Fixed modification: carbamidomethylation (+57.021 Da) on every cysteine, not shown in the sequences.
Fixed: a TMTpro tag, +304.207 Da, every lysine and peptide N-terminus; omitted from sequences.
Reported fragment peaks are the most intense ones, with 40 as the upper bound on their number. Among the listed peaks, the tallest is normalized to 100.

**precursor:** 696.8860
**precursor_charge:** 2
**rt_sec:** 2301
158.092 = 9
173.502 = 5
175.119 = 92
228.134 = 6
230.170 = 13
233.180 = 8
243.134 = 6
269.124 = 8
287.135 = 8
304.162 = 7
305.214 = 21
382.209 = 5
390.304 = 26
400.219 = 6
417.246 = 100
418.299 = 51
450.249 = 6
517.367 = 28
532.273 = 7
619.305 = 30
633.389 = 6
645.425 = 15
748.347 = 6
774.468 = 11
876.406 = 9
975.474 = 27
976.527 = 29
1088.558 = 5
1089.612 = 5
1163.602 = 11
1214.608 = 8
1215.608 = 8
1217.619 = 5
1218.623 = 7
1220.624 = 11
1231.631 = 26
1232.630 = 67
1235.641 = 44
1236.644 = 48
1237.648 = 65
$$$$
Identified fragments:
  175.119 y1 +R
  304.162 y2 +E
  417.246 y3 +L
  532.273 y4 +D
  619.305 y5 +S
  748.347 y6 +E
  876.406 y7 +Q
  975.474 y8 +V
  418.299 b1 +I
  517.367 b2 +V
  645.425 b3 +Q
  774.468 b4 +E
  976.527 b6 +SD
  1089.612 b7 +L
  158.092 y1-NH3
  287.135 y2-NH3
  400.219 y3-NH3
  390.304 a1
  228.134 int. VQ
  243.134 int. LE
  305.214 cleaved tag
Best match: IVQESDLER [99%]
Modifications: only the fixed ones
Calculated monoisotopic mass: 1391.7581 Da
Share of listed intensity explained: 58%
Bond coverage: 8 of 8
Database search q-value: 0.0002
Organism: Rattus norvegicus
Precursor neutral mass: 1391.757 Da
Residues whose order the peaks leave open: none

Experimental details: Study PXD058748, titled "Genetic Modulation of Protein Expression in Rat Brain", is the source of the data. Organism: Rattus norvegicus. Experimental condition: material: whole brain. Proteins were cut into peptides with trypsin. Spectra were recorded on Orbitrap Fusion using HCD fragmentation.